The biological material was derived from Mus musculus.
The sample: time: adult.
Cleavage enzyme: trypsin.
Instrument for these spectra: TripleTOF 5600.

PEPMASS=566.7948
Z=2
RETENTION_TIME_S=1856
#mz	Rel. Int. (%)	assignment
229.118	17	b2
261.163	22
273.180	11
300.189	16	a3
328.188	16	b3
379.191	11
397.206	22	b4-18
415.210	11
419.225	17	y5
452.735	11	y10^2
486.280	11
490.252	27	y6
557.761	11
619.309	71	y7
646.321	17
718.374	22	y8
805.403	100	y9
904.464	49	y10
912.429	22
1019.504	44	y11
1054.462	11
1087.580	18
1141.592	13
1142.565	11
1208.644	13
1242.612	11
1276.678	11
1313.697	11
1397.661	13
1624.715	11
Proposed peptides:
  IDVSVEAASGGK - 99%
Modifications: none | Molecular formula: C47H81N13O19 | Mass error: -1.9 ppm | Observed mass: 1131.575 Da | Stretches of unproven order: A8-K12